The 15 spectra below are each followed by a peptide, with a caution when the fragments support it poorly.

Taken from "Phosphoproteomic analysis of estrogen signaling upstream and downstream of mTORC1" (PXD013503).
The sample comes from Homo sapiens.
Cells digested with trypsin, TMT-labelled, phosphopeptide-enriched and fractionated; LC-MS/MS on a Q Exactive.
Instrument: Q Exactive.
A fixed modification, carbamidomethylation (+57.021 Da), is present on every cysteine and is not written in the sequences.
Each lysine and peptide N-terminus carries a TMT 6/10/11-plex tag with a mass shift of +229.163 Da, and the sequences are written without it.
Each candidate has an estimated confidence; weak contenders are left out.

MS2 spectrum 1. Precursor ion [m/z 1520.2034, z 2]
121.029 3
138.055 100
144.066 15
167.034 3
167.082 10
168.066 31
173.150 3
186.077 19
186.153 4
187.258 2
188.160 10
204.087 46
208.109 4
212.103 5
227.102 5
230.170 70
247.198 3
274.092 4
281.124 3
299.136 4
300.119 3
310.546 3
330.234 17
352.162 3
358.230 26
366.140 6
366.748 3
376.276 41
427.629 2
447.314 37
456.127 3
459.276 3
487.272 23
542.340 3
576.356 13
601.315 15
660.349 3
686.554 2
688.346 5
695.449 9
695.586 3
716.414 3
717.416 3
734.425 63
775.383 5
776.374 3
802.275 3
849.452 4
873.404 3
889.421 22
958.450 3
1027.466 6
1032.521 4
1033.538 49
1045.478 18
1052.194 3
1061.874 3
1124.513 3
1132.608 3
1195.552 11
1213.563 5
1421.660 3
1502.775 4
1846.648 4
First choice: unassigned

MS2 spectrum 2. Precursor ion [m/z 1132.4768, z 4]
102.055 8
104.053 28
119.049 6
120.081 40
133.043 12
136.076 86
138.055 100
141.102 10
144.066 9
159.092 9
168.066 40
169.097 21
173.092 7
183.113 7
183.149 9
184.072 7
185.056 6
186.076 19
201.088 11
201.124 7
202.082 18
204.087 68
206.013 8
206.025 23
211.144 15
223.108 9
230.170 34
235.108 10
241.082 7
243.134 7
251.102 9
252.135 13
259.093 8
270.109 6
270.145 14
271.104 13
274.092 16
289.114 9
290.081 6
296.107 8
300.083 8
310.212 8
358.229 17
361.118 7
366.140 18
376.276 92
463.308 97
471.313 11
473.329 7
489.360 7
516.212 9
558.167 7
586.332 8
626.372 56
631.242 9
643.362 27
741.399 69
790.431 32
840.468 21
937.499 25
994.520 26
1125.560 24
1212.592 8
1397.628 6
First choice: unidentified

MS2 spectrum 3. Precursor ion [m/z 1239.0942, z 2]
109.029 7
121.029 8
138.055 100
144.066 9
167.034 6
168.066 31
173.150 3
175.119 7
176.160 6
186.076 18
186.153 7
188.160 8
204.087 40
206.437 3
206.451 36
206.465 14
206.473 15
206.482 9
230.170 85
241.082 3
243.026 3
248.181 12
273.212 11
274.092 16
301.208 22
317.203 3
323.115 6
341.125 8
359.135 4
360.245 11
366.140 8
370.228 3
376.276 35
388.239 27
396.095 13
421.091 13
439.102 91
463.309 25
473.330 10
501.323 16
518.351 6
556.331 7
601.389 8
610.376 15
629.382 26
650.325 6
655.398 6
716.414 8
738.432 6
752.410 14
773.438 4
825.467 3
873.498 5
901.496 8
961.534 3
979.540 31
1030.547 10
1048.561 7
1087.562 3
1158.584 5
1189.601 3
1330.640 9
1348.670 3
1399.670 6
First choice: ASLQSGQEGAGDS[Phospho]PGSQFSK selected as M+1 (secure)
Labelled peaks:
109.029 7 ?
121.029 8 ?
138.055 100 ?
144.066 9 ?
167.034 6 ?
168.066 31 ?
173.150 3 ?
175.119 7 ?
176.160 6 ?
186.076 18 ?
186.153 7 ?
188.160 8 ?
204.087 40 ?
206.437 3 ?
206.451 36 ?
206.465 14 ?
206.473 15 ?
206.482 9 ?
230.170 85 whole tag
241.082 3 ?
243.026 3 ?
248.181 12 ?
273.212 11 a1
274.092 16 ?
301.208 22 b1
317.203 3 ?
323.115 6 ?
341.125 8 ?
359.135 4 ?
360.245 11 a2
366.140 8 ?
370.228 3 b2-H2O
376.276 35 y1
388.239 27 b2
396.095 13 ?
421.091 13 ?
439.102 91 ?
463.309 25 y2
473.330 10 a3
501.323 16 b3
518.351 6 ?
556.331 7 ?
601.389 8 a4
610.376 15 y3
629.382 26 b4
650.325 6 ?
655.398 6 ?
716.414 8 b5
738.432 6 y4
752.410 14 ?
773.438 4 b6
825.467 3 y5
873.498 5 a7
901.496 8 b7
961.534 3 y7-H2O
979.540 31 y7
1030.547 10 ?
1048.561 7 y8-H3PO4
1087.562 3 b9
1158.584 5 ?
1189.601 3 precursor-H3PO4 2+
1330.640 9 b12
1348.670 3 y12-H3PO4
1399.670 6 b13-H3PO4

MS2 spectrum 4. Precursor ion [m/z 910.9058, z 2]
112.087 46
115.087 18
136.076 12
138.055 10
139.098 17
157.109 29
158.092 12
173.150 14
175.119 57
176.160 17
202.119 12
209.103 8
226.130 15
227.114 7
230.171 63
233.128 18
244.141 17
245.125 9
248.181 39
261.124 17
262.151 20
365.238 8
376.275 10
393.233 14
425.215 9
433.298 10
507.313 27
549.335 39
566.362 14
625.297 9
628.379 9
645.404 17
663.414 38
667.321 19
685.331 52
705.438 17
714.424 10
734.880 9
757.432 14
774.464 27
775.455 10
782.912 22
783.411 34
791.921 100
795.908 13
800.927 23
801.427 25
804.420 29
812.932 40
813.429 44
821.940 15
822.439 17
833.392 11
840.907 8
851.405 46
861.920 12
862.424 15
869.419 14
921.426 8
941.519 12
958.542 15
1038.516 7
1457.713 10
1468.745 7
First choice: YRRS[Phospho]PS[Phospho]PYYSR (secure)
Labelled peaks:
112.087 46 imm R-NH3
115.087 18 ?
136.076 12 imm Y
138.055 10 ?
139.098 17 ?
157.109 29 y1-H2O
158.092 12 y1-NH3
173.150 14 ?
175.119 57 y1
176.160 17 ?
202.119 12 ?
209.103 8 ?
226.130 15 ?
227.114 7 ?
230.171 63 whole tag
233.128 18 ?
244.141 17 y2-H2O
245.125 9 y2-NH3
248.181 39 ?
261.124 17 ?
262.151 20 y2
365.238 8 a1
376.275 10 ?
393.233 14 b1
425.215 9 y3
433.298 10 ?
507.313 27 ?
549.335 39 b2
566.362 14 ?
625.297 9 ?
628.379 9 ?
645.404 17 ?
663.414 38 ?
667.321 19 y5-H2O
685.331 52 y5
705.438 17 b3
714.424 10 ?
734.880 9 ?
757.432 14 ?
774.464 27 b4-H3PO4
775.455 10 b4-H3PO4 13C
782.912 22 ?
783.411 34 ?
791.921 100 ?
795.908 13 ?
800.927 23 ?
801.427 25 ?
804.420 29 ?
812.932 40 ?
813.429 44 ?
821.940 15 ?
822.439 17 ?
833.392 11 ?
840.907 8 ?
851.405 46 y7-H3PO4
861.920 12 precursor-H3PO4 2+
862.424 15 precursor-H3PO4 2+ 13C
869.419 14 ?
921.426 8 ?
941.519 12 ?
958.542 15 ?
1038.516 7 b6-H3PO4
1457.713 10 ?
1468.745 7 ?

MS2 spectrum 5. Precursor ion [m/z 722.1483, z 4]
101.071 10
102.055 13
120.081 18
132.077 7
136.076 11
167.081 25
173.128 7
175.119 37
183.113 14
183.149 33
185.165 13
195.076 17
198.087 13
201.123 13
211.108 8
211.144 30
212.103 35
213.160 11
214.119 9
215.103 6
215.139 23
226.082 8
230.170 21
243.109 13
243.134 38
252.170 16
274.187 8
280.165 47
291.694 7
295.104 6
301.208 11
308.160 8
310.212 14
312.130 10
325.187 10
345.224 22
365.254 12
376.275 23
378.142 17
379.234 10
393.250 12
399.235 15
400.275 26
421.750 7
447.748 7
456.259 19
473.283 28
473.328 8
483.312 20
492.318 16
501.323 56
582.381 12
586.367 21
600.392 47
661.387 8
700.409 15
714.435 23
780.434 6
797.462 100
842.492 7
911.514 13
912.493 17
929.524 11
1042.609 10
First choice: not identified

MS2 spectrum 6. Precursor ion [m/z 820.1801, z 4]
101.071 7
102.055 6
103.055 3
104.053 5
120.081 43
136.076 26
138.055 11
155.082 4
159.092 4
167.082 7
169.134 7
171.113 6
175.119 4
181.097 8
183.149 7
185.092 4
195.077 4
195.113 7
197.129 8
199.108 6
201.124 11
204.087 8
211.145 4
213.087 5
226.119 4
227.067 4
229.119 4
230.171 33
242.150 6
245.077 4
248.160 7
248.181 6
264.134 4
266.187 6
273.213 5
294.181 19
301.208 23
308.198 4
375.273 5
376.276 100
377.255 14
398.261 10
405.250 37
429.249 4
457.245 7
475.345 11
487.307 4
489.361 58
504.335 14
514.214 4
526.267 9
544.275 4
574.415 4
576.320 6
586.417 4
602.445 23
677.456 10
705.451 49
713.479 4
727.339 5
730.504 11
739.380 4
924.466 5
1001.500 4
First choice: no confident match

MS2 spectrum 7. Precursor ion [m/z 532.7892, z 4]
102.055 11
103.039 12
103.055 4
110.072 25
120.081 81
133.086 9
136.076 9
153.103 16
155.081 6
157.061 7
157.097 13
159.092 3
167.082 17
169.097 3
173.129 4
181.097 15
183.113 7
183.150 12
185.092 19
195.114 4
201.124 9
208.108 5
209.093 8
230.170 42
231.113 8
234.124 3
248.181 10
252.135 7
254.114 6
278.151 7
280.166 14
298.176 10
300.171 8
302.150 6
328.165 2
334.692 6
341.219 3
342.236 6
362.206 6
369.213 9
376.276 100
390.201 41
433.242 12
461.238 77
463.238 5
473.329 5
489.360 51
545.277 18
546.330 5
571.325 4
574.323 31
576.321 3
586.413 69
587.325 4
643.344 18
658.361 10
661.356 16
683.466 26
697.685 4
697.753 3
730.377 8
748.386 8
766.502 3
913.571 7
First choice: not identified

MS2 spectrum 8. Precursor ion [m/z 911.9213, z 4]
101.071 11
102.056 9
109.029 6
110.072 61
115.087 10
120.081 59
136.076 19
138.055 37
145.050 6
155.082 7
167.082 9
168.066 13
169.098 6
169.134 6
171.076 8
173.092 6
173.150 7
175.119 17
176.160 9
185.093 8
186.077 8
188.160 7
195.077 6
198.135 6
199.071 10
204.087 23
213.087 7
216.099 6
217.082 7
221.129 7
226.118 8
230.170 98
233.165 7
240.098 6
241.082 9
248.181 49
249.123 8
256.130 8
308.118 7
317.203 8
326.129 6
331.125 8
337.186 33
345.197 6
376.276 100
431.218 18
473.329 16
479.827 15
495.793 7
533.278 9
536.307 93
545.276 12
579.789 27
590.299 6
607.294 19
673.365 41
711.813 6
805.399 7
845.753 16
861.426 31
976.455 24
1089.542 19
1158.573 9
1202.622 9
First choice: unknown

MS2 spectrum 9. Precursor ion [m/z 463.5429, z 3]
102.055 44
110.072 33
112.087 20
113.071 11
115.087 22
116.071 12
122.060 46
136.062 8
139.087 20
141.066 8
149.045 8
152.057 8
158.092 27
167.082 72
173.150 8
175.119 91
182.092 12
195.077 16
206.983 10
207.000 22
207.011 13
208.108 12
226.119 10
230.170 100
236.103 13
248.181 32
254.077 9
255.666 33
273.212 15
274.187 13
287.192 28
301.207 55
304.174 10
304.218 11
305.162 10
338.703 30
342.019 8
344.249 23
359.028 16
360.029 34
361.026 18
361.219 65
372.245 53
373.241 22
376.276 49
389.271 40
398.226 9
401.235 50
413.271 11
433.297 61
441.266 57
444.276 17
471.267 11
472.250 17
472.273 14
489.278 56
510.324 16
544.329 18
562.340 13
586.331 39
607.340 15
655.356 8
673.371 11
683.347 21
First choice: AAS[Phospho]PS[Phospho]PQSVR (secure)
Labelled peaks:
102.055 44 ?
110.072 33 ?
112.087 20 imm R-NH3
113.071 11 ?
115.087 22 ?
116.071 12 ?
122.060 46 ?
136.062 8 ?
139.087 20 ?
141.066 8 ?
149.045 8 ?
152.057 8 ?
158.092 27 y1-NH3
167.082 72 ?
173.150 8 ?
175.119 91 y1
182.092 12 ?
195.077 16 ?
206.983 10 ?
207.000 22 ?
207.011 13 ?
208.108 12 ?
226.119 10 ?
230.170 100 whole tag
236.103 13 ?
248.181 32 ?
254.077 9 ?
255.666 33 ?
273.212 15 a1
274.187 13 y2
287.192 28 ?
301.207 55 b1
304.174 10 ?
304.218 11 ?
305.162 10 ?
338.703 30 ?
342.019 8 ?
344.249 23 a2
359.028 16 ?
360.029 34 ?
361.026 18 ?
361.219 65 y3
372.245 53 b2
373.241 22 b2 13C
376.276 49 ?
389.271 40 ?
398.226 9 ?
401.235 50 ?
413.271 11 ?
433.297 61 ?
441.266 57 b3-H3PO4
444.276 17 ?
471.267 11 y4-H2O
472.250 17 y4-NH3
472.273 14 ?
489.278 56 y4
510.324 16 ?
544.329 18 ?
562.340 13 ?
586.331 39 y5
607.340 15 ?
655.356 8 y6-H3PO4
673.371 11 ?
683.347 21 ?

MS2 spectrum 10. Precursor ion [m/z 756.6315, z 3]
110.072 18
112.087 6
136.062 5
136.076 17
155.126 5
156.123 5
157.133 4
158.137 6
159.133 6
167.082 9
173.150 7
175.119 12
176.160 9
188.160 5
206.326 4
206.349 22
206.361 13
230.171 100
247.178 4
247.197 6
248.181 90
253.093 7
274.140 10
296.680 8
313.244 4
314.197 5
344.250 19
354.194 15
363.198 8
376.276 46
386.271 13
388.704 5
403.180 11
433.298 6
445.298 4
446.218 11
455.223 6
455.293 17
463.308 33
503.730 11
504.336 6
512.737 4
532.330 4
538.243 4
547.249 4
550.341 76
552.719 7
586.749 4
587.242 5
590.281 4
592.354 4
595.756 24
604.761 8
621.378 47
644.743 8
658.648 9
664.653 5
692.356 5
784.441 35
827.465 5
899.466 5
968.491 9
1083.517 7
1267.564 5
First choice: RS[Phospho]HDS[Phospho]DDS[Phospho]DYASSK (probable)
Labelled peaks:
110.072 18 imm H
112.087 6 imm R-NH3
136.062 5 ?
136.076 17 imm Y
155.126 5 ?
156.123 5 ?
157.133 4 ?
158.137 6 ?
159.133 6 ?
167.082 9 ?
173.150 7 ?
175.119 12 ?
176.160 9 ?
188.160 5 ?
206.326 4 ?
206.349 22 ?
206.361 13 ?
230.171 100 whole tag
247.178 4 ?
247.197 6 ?
248.181 90 ?
253.093 7 int. HD
274.140 10 ?
296.680 8 b3-H3PO4 2+
313.244 4 ?
314.197 5 ?
344.250 19 ?
354.194 15 b4-H3PO4 2+
363.198 8 ?
376.276 46 y1
386.271 13 b1
388.704 5 ?
403.180 11 b4 2+
433.298 6 ?
445.298 4 y2-H2O
446.218 11 ?
455.223 6 ?
455.293 17 b2-H3PO4
463.308 33 y2
503.730 11 ?
504.336 6 ?
512.737 4 ?
532.330 4 y3-H2O
538.243 4 ?
547.249 4 ?
550.341 76 y3
552.719 7 b7-H3PO4 2+
586.749 4 ?
587.242 5 ?
590.281 4 ?
592.354 4 b3-H3PO4
595.756 24 ?
604.761 8 ?
621.378 47 y4
644.743 8 ?
658.648 9 ?
664.653 5 ?
692.356 5 ?
784.441 35 y5
827.465 5 ?
899.466 5 y6
968.491 9 y7-H3PO4
1083.517 7 y8-H3PO4
1267.564 5 ?

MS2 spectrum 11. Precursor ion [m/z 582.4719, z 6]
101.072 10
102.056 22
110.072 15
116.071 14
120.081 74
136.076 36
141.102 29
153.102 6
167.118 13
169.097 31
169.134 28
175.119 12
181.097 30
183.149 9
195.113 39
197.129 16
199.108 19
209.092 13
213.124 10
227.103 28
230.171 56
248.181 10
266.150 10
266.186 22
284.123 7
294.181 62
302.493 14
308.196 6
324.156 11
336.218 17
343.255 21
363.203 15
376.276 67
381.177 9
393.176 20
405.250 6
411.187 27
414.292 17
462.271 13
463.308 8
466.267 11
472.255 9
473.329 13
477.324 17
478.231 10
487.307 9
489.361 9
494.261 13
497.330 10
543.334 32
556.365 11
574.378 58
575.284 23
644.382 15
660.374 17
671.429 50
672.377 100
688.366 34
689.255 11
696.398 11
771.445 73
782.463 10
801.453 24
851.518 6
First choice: no peptide assigned

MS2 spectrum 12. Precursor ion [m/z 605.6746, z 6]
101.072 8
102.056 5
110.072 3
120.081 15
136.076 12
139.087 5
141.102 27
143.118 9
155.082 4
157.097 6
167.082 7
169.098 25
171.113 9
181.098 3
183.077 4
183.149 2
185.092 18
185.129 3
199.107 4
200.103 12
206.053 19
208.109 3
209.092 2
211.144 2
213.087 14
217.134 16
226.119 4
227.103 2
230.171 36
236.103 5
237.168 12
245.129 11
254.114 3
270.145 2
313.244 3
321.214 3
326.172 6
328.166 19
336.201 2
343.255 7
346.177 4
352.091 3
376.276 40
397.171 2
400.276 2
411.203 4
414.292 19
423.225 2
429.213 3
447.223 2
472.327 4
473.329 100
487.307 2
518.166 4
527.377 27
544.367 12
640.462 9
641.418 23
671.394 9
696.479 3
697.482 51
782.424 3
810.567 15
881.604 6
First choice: not identified

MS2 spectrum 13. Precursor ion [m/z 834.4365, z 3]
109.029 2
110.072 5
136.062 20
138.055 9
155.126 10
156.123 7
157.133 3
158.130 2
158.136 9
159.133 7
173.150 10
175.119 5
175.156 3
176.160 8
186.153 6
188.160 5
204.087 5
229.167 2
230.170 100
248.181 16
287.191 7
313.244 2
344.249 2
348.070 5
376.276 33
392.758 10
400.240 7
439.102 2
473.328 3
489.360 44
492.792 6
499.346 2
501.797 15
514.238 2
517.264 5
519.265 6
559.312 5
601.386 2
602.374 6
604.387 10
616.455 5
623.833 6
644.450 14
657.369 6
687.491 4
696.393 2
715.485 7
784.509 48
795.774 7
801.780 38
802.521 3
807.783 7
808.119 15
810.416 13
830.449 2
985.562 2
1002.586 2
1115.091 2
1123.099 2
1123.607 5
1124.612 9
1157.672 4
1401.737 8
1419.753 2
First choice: GKAS[Phospho]PFEEDQNRDLK (secure)
Labelled peaks:
109.029 2 ?
110.072 5 ?
136.062 20 ?
138.055 9 ?
155.126 10 ?
156.123 7 ?
157.133 3 ?
158.130 2 ?
158.136 9 ?
159.133 7 ?
173.150 10 ?
175.119 5 ?
175.156 3 ?
176.160 8 ?
186.153 6 ?
188.160 5 ?
204.087 5 ?
229.167 2 ?
230.170 100 whole tag
248.181 16 ?
287.191 7 b1
313.244 2 ?
344.249 2 ?
348.070 5 ?
376.276 33 y1
392.758 10 b4-H3PO4 2+
400.240 7 ?
439.102 2 ?
473.328 3 ?
489.360 44 y2
492.792 6 y6-H2O 2+
499.346 2 ?
501.797 15 y6 2+
514.238 2 int. DQNR
517.264 5 ?
519.265 6 ?
559.312 5 y7 2+
601.386 2 ?
602.374 6 ?
604.387 10 y3
616.455 5 a2
623.833 6 y8 2+
644.450 14 b2
657.369 6 ?
687.491 4 a3
696.393 2 ?
715.485 7 b3
784.509 48 b4-H3PO4
795.774 7 ?
801.780 38 precursor-H3PO4 3+
802.521 3 ?
807.783 7 ?
808.119 15 ?
810.416 13 y11 2+
830.449 2 ?
985.562 2 y6-NH3
1002.586 2 y6
1115.091 2 ?
1123.099 2 ?
1123.607 5 ?
1124.612 9 ?
1157.672 4 b7-H3PO4
1401.737 8 b9-H3PO4
1419.753 2 ?

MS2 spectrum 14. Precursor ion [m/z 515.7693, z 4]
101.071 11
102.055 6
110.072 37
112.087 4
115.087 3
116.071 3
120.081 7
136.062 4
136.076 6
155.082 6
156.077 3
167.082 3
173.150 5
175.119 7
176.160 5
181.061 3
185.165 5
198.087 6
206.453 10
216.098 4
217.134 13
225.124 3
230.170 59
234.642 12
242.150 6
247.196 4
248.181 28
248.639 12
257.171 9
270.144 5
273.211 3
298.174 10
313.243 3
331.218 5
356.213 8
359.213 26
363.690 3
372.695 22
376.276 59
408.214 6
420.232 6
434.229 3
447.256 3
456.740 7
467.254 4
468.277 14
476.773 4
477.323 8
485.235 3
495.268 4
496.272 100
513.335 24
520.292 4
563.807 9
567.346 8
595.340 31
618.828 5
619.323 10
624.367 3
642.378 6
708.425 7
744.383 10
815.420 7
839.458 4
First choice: EHVLQSSLS[Phospho]QEHK (probable)
Labelled peaks:
101.071 11 imm Q
102.055 6 imm E
110.072 37 imm H
112.087 4 ?
115.087 3 ?
116.071 3 ?
120.081 7 ?
136.062 4 ?
136.076 6 ?
155.082 6 ?
156.077 3 ?
167.082 3 ?
173.150 5 ?
175.119 7 ?
176.160 5 ?
181.061 3 ?
185.165 5 ?
198.087 6 int. QS-H2O
206.453 10 ?
216.098 4 int. QS
217.134 13 ?
225.124 3 ?
230.170 59 whole tag
234.642 12 ?
242.150 6 int. LQ
247.196 4 ?
248.181 28 ?
248.639 12 b2 2+
257.171 9 y2 2+
270.144 5 ?
273.211 3 ?
298.174 10 b3 2+
313.243 3 ?
331.218 5 a1
356.213 8 ?
359.213 26 b1
363.690 3 ?
372.695 22 ?
376.276 59 y1
408.214 6 ?
420.232 6 y5-H3PO4 2+
434.229 3 ?
447.256 3 ?
456.740 7 ?
467.254 4 ?
468.277 14 a2
476.773 4 y6-H3PO4 2+
477.323 8 ?
485.235 3 ?
495.268 4 ?
496.272 100 b2
513.335 24 y2
520.292 4 y7-H3PO4 2+
563.807 9 y8-H3PO4 2+
567.346 8 a3
595.340 31 b3
618.828 5 ?
619.323 10 ?
624.367 3 y3-H2O
642.378 6 y3
708.425 7 b4
744.383 10 ?
815.420 7 ?
839.458 4 y5-H3PO4

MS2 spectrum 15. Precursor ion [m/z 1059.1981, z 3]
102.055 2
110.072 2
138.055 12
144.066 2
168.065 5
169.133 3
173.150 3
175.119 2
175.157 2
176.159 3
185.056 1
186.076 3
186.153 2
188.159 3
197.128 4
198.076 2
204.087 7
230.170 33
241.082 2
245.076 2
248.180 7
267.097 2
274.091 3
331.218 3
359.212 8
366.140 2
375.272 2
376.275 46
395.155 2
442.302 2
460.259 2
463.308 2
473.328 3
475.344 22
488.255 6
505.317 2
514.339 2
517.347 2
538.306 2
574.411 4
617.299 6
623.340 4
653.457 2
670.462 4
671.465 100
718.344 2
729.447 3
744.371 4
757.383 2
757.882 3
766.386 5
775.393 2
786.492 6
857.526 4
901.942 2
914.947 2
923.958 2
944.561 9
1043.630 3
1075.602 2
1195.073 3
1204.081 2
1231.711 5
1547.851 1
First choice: EEETKTS[Phospho]NGDLSDSTVSADPVVK (favoured); alternatively EEETKT[Phospho]SNGDLSDSTVSADPVVK (outside chance)
The fragments leave the site open.
Labelled peaks (best match):
102.055 2 imm E
110.072 2 ?
138.055 12 ?
144.066 2 ?
168.065 5 ?
169.133 3 int. PV-CO
173.150 3 ?
175.119 2 ?
175.157 2 ?
176.159 3 ?
185.056 1 ?
186.076 3 ?
186.153 2 ?
188.159 3 ?
197.128 4 int. PV
198.076 2 ?
204.087 7 ?
230.170 33 whole tag
241.082 2 ?
245.076 2 ?
248.180 7 ?
267.097 2 ?
274.091 3 ?
331.218 3 a1
359.212 8 b1
366.140 2 ?
375.272 2 ?
376.275 46 y1
395.155 2 ?
442.302 2 ?
460.259 2 a2
463.308 2 ?
473.328 3 ?
475.344 22 y2
488.255 6 b2
505.317 2 ?
514.339 2 ?
517.347 2 ?
538.306 2 b5 2+
574.411 4 y3
617.299 6 b3
623.340 4 b7-H3PO4 2+
653.457 2 y4-H2O
670.462 4 ?
671.465 100 y4
718.344 2 b4
729.447 3 ?
744.371 4 ?
757.383 2 ?
757.882 3 ?
766.386 5 b10-H3PO4 2+
775.393 2 ?
786.492 6 y5
857.526 4 y6
901.942 2 ?
914.947 2 ?
923.958 2 b13-H3PO4 2+
944.561 9 y7
1043.630 3 y8
1075.602 2 b5
1195.073 3 ?
1204.081 2 b19-H3PO4 2+
1231.711 5 y10
1547.851 1 ?